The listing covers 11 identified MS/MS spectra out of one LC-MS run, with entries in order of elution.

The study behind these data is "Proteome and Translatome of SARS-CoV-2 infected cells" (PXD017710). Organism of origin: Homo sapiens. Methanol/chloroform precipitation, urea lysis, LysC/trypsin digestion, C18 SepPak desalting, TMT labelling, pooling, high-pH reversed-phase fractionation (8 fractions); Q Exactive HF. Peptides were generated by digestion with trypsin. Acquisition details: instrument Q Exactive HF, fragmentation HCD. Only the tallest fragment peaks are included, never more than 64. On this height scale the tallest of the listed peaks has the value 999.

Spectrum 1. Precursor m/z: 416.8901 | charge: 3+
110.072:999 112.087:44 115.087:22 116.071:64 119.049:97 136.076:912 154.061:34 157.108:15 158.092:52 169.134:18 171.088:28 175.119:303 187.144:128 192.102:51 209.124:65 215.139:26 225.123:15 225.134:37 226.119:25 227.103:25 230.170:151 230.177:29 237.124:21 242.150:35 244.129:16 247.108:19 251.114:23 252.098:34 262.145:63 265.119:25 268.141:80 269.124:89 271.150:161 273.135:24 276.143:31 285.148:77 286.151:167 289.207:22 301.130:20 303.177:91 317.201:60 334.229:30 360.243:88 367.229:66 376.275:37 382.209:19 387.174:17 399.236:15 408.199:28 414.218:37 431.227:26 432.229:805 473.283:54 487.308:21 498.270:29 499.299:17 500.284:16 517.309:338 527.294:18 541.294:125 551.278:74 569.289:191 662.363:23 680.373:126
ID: (tmt)-SDHYTIQR [very strong, 99%]
Formula: C51[13C]4H86N15[15N]O17 | Bond coverage: 6 of 7 | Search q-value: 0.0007 | Source protein: Palladin (PALLD, Q8WX93) | Residues whose order the peaks leave open: T5-I6
Labelled peaks:
m/z 110.072: imm. H
m/z 112.087: imm. R-NH3
m/z 136.076: imm. Y
m/z 157.108: y1-H2O
m/z 158.092: y1-NH3
m/z 175.119: y1
m/z 187.144: internal-TI-CO
m/z 215.139: internal-TI
m/z 230.170: tag ion
m/z 237.124: internal-YT-CO
m/z 242.150: internal-IQ
m/z 247.108: internal-YT-H2O
m/z 265.119: internal-YT
m/z 273.135: internal-HY-CO
m/z 276.143: b3-H2O++
m/z 285.148: b3++
m/z 286.151: y2-NH3
m/z 289.207: a1
m/z 301.130: internal-HY
m/z 303.177: y2
m/z 317.201: b1
m/z 399.236: y3-NH3
m/z 408.199: b5-H2O++
m/z 414.218: b2-H2O
m/z 432.229: b2
m/z 499.299: y4-H2O
m/z 500.284: y4-NH3
m/z 517.309: y4
m/z 541.294: a3
m/z 551.278: b3-H2O
m/z 569.289: b3
m/z 662.363: y5-H2O
m/z 680.373: y5

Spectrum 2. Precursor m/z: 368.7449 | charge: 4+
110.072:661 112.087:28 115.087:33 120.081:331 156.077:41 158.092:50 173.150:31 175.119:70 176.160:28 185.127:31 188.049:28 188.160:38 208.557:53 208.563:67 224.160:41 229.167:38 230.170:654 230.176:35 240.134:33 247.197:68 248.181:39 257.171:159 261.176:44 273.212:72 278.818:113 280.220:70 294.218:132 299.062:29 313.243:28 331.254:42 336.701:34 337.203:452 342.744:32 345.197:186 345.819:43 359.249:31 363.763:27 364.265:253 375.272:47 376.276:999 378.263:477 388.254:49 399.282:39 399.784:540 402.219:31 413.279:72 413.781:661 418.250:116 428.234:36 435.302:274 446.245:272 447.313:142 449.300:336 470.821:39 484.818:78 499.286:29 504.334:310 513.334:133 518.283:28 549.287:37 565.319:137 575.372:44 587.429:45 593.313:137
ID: (tmt)-K(tmt)PAAAAGAK(tmt) [very strong, 99%]
Formula: C58[13C]12H121N14[15N]3O16 | Bond coverage: 8 of 8 | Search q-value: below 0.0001 | Source protein: Histone H1.4 (H1-4, P10412) | Residues whose order the peaks leave open: none
Labelled peaks:
m/z 224.160: y2++
m/z 230.170: tag ion
m/z 240.134: internal-PAA
m/z 294.218: b1++
m/z 342.744: b2++
m/z 359.249: y1-NH3
m/z 376.276: y1
m/z 378.263: b3++
m/z 413.781: b4++
m/z 447.313: y2
m/z 449.300: b5++
m/z 484.818: b6++
m/z 504.334: y3
m/z 513.334: b7++
m/z 575.372: y4
m/z 587.429: b1

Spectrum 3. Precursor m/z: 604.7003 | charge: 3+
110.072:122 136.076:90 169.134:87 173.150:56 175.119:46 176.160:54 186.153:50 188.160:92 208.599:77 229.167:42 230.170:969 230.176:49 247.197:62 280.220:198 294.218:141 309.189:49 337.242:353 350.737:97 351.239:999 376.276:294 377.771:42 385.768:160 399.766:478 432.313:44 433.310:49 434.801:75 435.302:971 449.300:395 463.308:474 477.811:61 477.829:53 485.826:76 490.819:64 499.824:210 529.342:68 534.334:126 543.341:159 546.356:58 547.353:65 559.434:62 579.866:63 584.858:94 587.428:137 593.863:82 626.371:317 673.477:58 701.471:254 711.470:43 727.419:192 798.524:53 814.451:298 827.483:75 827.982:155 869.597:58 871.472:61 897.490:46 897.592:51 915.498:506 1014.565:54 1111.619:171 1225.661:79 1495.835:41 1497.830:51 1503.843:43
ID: (tmt)-K(tmt)NPVTSTYSK(tmt) [very strong, 99%]
Formula: C73[13C]12H141N16[15N]3O23 | Bond coverage: 9 of 9 | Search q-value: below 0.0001 | Source protein: 5'-AMP-activated protein kinase catalytic subunit alpha-1 (PRKAA1, Q13131) | Residues whose order the peaks leave open: none
Labelled peaks:
m/z 136.076: imm. Y
m/z 230.170: tag ion
m/z 294.218: b1++
m/z 351.239: b2++
m/z 376.276: y1
m/z 399.766: b3++
m/z 449.300: b4++
m/z 463.308: y2
m/z 490.819: b5-H2O++
m/z 499.824: b5++
m/z 534.334: b6-H2O++
m/z 543.341: b6++
m/z 559.434: a1
m/z 584.858: b7-H2O++
m/z 587.428: b1
m/z 593.863: b7++
m/z 626.371: y3
m/z 673.477: a2
m/z 701.471: b2
m/z 727.419: y4
m/z 798.524: b3
m/z 814.451: y5
m/z 869.597: a4
m/z 897.490: y6-H2O
m/z 897.592: b4
m/z 915.498: y6
m/z 1014.565: y7
m/z 1111.619: y8
m/z 1225.661: y9

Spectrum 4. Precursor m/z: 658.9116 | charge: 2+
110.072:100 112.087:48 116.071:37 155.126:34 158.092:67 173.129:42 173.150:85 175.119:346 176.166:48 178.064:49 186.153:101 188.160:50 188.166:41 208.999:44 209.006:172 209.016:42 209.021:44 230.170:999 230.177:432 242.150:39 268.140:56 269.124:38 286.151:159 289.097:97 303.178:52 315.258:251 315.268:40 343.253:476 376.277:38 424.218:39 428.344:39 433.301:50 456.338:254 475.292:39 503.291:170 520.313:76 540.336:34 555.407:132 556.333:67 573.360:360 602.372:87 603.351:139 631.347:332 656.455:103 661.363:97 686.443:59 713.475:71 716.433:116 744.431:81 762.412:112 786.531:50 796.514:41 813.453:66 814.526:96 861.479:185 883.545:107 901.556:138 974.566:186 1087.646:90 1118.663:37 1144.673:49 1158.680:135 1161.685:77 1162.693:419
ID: (tmt)-LIVTGTSIQR [very strong, 99%]
Formula: C55[13C]4H106N15[15N]O17 | Bond coverage: 9 of 9 | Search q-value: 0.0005 | Source protein: WD repeat-containing protein 70 (WDR70, Q9NW82) | Residues whose order the peaks leave open: none
Labelled peaks:
m/z 112.087: imm. R-NH3
m/z 158.092: y1-NH3
m/z 175.119: y1
m/z 230.170: tag ion
m/z 286.151: y2-NH3
m/z 303.178: y2
m/z 315.258: a1
m/z 343.253: b1
m/z 428.344: a2
m/z 456.338: b2
m/z 503.291: y4
m/z 555.407: b3
m/z 656.455: b4
m/z 661.363: y6
m/z 713.475: b5
m/z 762.412: y7
m/z 786.531: a6
m/z 796.514: b6-H2O
m/z 814.526: b6
m/z 861.479: y8
m/z 883.545: b7-H2O
m/z 901.556: b7
m/z 974.566: y9

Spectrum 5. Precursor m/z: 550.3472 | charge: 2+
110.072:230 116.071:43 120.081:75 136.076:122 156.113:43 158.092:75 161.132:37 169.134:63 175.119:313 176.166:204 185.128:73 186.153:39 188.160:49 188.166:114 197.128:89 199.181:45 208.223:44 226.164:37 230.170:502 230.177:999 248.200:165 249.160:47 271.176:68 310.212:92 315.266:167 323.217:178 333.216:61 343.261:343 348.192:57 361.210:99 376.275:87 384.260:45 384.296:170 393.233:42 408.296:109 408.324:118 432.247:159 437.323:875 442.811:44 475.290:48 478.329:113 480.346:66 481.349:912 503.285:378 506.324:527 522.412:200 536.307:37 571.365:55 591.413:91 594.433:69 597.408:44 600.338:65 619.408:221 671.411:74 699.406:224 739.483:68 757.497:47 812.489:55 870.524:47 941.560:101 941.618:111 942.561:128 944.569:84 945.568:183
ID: (tmt)-MAAPVLLR [very strong, 99%]
Formula: C47[13C]4H91N12[15N]O11S | Bond coverage: 7 of 7 | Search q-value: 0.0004 | Source protein: Vitamin K epoxide reductase complex subunit 1-like protein 1 (VKORC1L1, Q8N0U8) | Residues whose order the peaks leave open: none
Labelled peaks:
m/z 158.092: y1-NH3
m/z 175.119: y1
m/z 230.170: tag ion
m/z 271.176: y2-NH3
m/z 333.216: a1
m/z 361.210: b1
m/z 384.260: y3-NH3
m/z 432.247: b2
m/z 475.290: a3
m/z 503.285: b3
m/z 597.408: y5
m/z 600.338: b4
m/z 671.411: a5
m/z 699.406: b5
m/z 739.483: y7
m/z 812.489: b6

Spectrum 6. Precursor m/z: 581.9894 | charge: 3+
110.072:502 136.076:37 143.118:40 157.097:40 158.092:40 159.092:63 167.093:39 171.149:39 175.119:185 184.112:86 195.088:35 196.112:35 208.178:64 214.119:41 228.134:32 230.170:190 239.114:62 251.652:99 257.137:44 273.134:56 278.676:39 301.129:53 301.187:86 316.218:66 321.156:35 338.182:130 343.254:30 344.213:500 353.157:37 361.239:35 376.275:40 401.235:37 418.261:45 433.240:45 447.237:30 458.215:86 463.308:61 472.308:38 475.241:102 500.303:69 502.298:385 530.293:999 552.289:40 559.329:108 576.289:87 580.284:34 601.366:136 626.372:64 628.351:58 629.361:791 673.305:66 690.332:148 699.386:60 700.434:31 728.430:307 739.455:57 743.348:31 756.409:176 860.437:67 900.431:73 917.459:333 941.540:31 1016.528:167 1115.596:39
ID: (tmt)-NWVVVGGLNTHYR [very strong, 99%]
Formula: C77[13C]4H123N22[15N]O20 | Bond coverage: 12 of 12 | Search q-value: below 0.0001 | Source protein: Large ribosomal subunit protein uL24m (MRPL24, Q96A35) | Residues whose order the peaks leave open: none
Labelled peaks:
m/z 110.072: imm. H
m/z 136.076: imm. Y
m/z 157.097: internal-VG
m/z 158.092: y1-NH3
m/z 159.092: imm. W
m/z 175.119: y1
m/z 214.119: internal-VGG
m/z 228.134: internal-LN
m/z 230.170: tag ion
m/z 239.114: internal-TH
m/z 273.134: internal-HY-CO
m/z 301.129: internal-HY
m/z 316.218: a1
m/z 321.156: y2-NH3
m/z 338.182: y2
m/z 344.213: b1
m/z 353.157: internal-NTH
m/z 458.215: y3-NH3
m/z 475.241: y3
m/z 502.298: a2
m/z 530.293: b2
m/z 576.289: y4
m/z 601.366: a3
m/z 629.361: b3
m/z 673.305: y5-NH3
m/z 690.332: y5
m/z 700.434: a4
m/z 728.430: b4
m/z 860.437: y7
m/z 900.431: y8-NH3
m/z 917.459: y8
m/z 941.540: b7
m/z 1016.528: y9
m/z 1115.596: y10

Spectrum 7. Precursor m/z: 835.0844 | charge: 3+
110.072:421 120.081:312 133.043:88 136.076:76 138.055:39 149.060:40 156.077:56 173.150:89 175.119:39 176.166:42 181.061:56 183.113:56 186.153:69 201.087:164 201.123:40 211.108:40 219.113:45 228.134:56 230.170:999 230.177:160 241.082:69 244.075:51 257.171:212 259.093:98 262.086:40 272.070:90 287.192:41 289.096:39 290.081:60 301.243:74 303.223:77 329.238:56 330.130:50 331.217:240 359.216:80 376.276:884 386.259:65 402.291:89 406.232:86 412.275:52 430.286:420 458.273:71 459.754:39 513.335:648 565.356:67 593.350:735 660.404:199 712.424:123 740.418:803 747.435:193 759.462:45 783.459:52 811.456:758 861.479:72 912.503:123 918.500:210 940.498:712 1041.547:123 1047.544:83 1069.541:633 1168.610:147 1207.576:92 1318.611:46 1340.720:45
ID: (tmt)-TVYFAEEVQC(cam)EGNSFHK(tmt) [very strong, 99%]
Formula: C106[13C]8H169N25[15N]2O34S | Bond coverage: 16 of 16 | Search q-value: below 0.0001 | Source protein: Cysteine and glycine-rich protein 1 (CSRP1, P21291) | Residues whose order the peaks leave open: none
Labelled peaks:
m/z 110.072: imm. H
m/z 120.081: imm. F
m/z 133.043: imm. C(cam)
m/z 136.076: imm. Y
m/z 201.087: internal-AE
m/z 219.113: internal-FA
m/z 228.134: internal-VQ
m/z 230.170: tag ion
m/z 241.082: internal-EE-H2O
m/z 257.171: y2++
m/z 259.093: internal-EE
m/z 262.086: internal-C(cam)E-CO
m/z 272.070: internal-C(cam)E-H2O
m/z 289.096: internal-QC(cam)
m/z 290.081: internal-C(cam)E
m/z 303.223: a1
m/z 330.130: internal-AEE
m/z 331.217: b1
m/z 376.276: y1
m/z 402.291: a2
m/z 412.275: b2-H2O
m/z 430.286: b2
m/z 459.754: y6++
m/z 513.335: y2
m/z 565.356: a3
m/z 593.350: b3
m/z 660.404: y3
m/z 712.424: a4
m/z 740.418: b4
m/z 747.435: y4
m/z 783.459: a5
m/z 811.456: b5
m/z 861.479: y5
m/z 912.503: a6
m/z 918.500: y6
m/z 940.498: b6
m/z 1041.547: a7
m/z 1047.544: y7
m/z 1069.541: b7
m/z 1168.610: b8
m/z 1207.576: y8
m/z 1318.611: y9-NH3

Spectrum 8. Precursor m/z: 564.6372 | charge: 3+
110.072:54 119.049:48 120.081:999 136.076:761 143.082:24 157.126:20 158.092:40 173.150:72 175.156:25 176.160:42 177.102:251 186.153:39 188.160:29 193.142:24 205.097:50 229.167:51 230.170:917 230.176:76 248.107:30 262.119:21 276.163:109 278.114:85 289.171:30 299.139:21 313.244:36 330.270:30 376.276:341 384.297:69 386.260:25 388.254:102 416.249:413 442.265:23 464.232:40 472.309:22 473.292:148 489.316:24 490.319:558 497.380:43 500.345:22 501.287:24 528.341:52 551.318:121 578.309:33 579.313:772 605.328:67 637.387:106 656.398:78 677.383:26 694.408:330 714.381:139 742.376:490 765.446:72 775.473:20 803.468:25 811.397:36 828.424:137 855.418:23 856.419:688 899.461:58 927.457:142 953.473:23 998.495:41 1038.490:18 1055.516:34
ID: (tmt)-WYYNAAGFNK(tmt) [very strong, 99%]
Formula: C76[13C]8H116N16[15N]2O19 | Bond coverage: 9 of 9 | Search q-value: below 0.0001 | Source protein: Cytochrome b-c1 complex subunit 7 (UQCRB, P14927) | Residues whose order the peaks leave open: none
Labelled peaks:
m/z 120.081: imm. F
m/z 136.076: imm. Y
m/z 143.082: internal-AA
m/z 177.102: internal-GF-CO
m/z 205.097: internal-GF
m/z 230.170: tag ion
m/z 262.119: internal-FN
m/z 278.114: internal-YN
m/z 376.276: y1
m/z 388.254: a1
m/z 416.249: b1
m/z 472.309: y2-H2O
m/z 473.292: y2-NH3
m/z 490.319: y2
m/z 551.318: a2
m/z 579.313: b2
m/z 637.387: y3
m/z 677.383: y4-NH3
m/z 694.408: y4
m/z 714.381: a3
m/z 742.376: b3
m/z 765.446: y5
m/z 828.424: a4
m/z 856.419: b4
m/z 899.461: a5
m/z 927.457: b5
m/z 998.495: b6
m/z 1038.490: b7-NH3
m/z 1055.516: b7

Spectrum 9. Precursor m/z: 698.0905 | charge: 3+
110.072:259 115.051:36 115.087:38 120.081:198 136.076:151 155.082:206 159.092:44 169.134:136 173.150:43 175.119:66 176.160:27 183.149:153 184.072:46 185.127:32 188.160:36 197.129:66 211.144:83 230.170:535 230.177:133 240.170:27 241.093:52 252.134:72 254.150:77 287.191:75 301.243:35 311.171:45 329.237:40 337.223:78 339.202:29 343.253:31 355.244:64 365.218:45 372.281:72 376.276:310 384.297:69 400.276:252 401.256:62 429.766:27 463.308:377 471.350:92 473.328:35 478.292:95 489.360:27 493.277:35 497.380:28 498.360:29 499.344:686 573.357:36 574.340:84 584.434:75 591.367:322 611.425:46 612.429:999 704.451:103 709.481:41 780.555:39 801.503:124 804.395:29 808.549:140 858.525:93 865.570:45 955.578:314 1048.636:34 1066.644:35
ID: (tmt)-GLVLPVGGGSAPGPLQSK(tmt) [very strong, 99%]
Formula: C89[13C]8H164N22[15N]2O26 | Bond coverage: 15 of 17 | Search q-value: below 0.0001 | Source protein: Mediator of RNA polymerase II transcription subunit 25 (MED25, Q71SY5) | Residues whose order the peaks leave open: G8-S10
Labelled peaks:
m/z 115.051: internal-GG
m/z 155.082: internal-PG
m/z 169.134: internal-PV-CO
m/z 183.149: internal-LP-CO
m/z 197.129: internal-PV
m/z 211.144: internal-LP
m/z 230.170: tag ion
m/z 252.134: internal-PGP
m/z 254.150: internal-PVG
m/z 287.191: b1
m/z 311.171: internal-PVGG
m/z 339.202: internal-PLQ
m/z 365.218: internal-PGPL
m/z 372.281: a2
m/z 376.276: y1
m/z 400.276: b2
m/z 401.256: y5++
m/z 429.766: y6++
m/z 463.308: y2
m/z 471.350: a3
m/z 478.292: y7++
m/z 493.277: internal-PGPLQ
m/z 499.344: b3
m/z 573.357: y3-H2O
m/z 574.340: y3-NH3
m/z 584.434: a4
m/z 591.367: y3
m/z 612.429: b4
m/z 704.451: y4
m/z 709.481: b5
m/z 780.555: a6
m/z 801.503: y5
m/z 808.549: b6
m/z 858.525: y6
m/z 865.570: b7
m/z 955.578: y7
m/z 1048.636: b10-H2O
m/z 1066.644: b10

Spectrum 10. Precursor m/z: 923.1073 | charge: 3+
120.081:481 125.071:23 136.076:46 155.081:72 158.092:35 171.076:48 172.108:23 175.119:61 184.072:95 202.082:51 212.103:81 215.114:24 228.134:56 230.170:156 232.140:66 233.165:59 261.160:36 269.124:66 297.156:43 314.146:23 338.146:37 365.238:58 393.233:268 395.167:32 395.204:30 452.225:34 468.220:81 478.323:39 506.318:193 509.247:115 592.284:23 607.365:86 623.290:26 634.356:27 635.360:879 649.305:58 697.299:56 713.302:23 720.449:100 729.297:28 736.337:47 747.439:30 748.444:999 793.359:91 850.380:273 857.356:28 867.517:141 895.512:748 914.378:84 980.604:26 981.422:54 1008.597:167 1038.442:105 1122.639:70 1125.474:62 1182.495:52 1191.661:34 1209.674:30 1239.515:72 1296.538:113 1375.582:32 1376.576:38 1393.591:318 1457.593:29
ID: (tmt)-YIELFLNSTPGGGSGMGGSGM(ox)GGYGR [very strong, 99%]
Formula: C116[13C]4H184N31[15N]O39S2 | Bond coverage: 17 of 25 | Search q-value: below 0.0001 | Source protein: Heterogeneous nuclear ribonucleoprotein H3 (HNRNPH3, P31942) | Residues whose order the peaks leave open: P10-M16, G18-S19, G20-M21
Labelled peaks:
m/z 120.081: imm. F
m/z 136.076: imm. Y
m/z 155.081: internal-PG
m/z 158.092: y1-NH3
m/z 175.119: y1
m/z 184.072: internal-NS-H2O
m/z 202.082: internal-NS
m/z 212.103: internal-PGG
m/z 215.114: y2-NH3
m/z 228.134: internal-LN
m/z 230.170: tag ion
m/z 232.140: y2
m/z 233.165: internal-LF-CO
m/z 261.160: internal-LF
m/z 269.124: internal-PGGG
m/z 365.238: a1
m/z 393.233: b1
m/z 395.204: y3
m/z 452.225: y4
m/z 478.323: a2
m/z 506.318: b2
m/z 509.247: y5
m/z 592.284: y6-CH4SO
m/z 607.365: a3
m/z 635.360: b3
m/z 649.305: y7-CH4SO
m/z 697.299: y17-CH4SO++
m/z 713.302: y7
m/z 720.449: a4
m/z 729.297: y17++
m/z 736.337: y8-CH4SO
m/z 748.444: b4
m/z 793.359: y9-CH4SO
m/z 850.380: y10-CH4SO
m/z 857.356: y9
m/z 867.517: a5
m/z 895.512: b5
m/z 914.378: y10
m/z 980.604: a6
m/z 981.422: y11-CH4SO
m/z 1008.597: b6
m/z 1038.442: y12-CH4SO
m/z 1122.639: b7
m/z 1125.474: y13-CH4SO
m/z 1182.495: y14-CH4SO
m/z 1191.661: b8-H2O
m/z 1209.674: b8
m/z 1239.515: y15-CH4SO
m/z 1296.538: y16-CH4SO
m/z 1393.591: y17-CH4SO
m/z 1457.593: y17

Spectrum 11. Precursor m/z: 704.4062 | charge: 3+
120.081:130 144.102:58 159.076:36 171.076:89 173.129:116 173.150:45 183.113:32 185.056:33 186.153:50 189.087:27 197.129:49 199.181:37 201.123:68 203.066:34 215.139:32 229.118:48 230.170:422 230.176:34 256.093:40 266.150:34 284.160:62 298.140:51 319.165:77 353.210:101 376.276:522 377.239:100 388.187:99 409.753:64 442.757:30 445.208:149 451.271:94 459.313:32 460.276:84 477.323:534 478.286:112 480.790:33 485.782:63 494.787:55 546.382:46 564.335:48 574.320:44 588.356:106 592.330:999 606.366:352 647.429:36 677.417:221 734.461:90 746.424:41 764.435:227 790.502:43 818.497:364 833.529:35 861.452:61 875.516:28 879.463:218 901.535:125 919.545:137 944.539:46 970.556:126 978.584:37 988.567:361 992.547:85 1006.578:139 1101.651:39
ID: (tmt)-FTNLLTSILDSAETK(tmt) [very strong, 99%]
Formula: C89[13C]8H161N19[15N]2O30 | Bond coverage: 12 of 14 | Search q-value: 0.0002 | Source protein: Kynureninase (KYNU, Q16719) | Residues whose order the peaks leave open: S11-A12
Labelled peaks:
m/z 120.081: imm. F
m/z 159.076: internal-SA
m/z 171.076: internal-TS-H2O
m/z 173.129: internal-SI-CO
m/z 183.113: internal-SI-H2O
m/z 185.056: internal-DS-H2O
m/z 189.087: internal-TS
m/z 197.129: internal-LT-H2O
m/z 201.123: internal-SI
m/z 203.066: internal-DS
m/z 215.139: internal-LT
m/z 229.118: internal-LD
m/z 230.170: tag ion
m/z 376.276: y1
m/z 377.239: b1
m/z 459.313: y2-H2O
m/z 460.276: b2-H2O
m/z 477.323: y2
m/z 478.286: b2
m/z 564.335: a3
m/z 574.320: b3-H2O
m/z 588.356: y3-H2O
m/z 592.330: b3
m/z 606.366: y3
m/z 746.424: y5-H2O
m/z 764.435: y5
m/z 790.502: a5
m/z 818.497: b5
m/z 861.452: y6-H2O
m/z 879.463: y6
m/z 901.535: b6-H2O
m/z 919.545: b6
m/z 978.584: a7
m/z 988.567: b7-H2O
m/z 992.547: y7
m/z 1006.578: b7
m/z 1101.651: b8-H2O